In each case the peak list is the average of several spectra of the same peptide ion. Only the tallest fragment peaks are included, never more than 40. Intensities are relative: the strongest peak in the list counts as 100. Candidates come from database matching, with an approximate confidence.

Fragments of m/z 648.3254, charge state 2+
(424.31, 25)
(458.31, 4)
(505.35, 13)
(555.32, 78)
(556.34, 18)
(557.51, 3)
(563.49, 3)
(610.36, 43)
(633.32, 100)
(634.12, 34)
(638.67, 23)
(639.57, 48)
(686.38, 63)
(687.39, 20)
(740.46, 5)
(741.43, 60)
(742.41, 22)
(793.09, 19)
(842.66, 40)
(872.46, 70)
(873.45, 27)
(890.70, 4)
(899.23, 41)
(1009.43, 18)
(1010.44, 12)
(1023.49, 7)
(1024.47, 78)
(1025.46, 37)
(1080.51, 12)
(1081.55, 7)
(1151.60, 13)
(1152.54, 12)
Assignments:
y4	458.31
y5 +P	555.32
y6 +M	686.38
y7 +W	872.46
y8 +H	1009.43
y8++	505.35
y9 +A	1080.51
b3 +[+144.1021]-AAH	424.31
b4 +W	610.36
b5 +M	741.43
b8 +PGE	1024.47
precursor-H2O++	639.57
y5 isotope	556.34
y6 isotope	687.39
b5 isotope	742.41
y7 isotope	873.45
y8 isotope	1010.44
b8 isotope	1025.46
y9 isotope	1081.55
Match: [+144.1021]-AAHWMPGEPR [high]
Elemental formula: C55[13C]3H86N17[15N]O14S
Calculated monoisotopic mass: 1294.6363 Da
From protein: Chlorophyll a-b binding protein 6, chloroplastic (LHCA1, Q01667)
Protein positions: 45-54
Order not fixed by the main ion series: G7-E8, P9-R10

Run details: Material from Arabidopsis thaliana was analysed. Ions fragmented via CID. Fragment masses are of low resolution, good to about 0.5 m/z.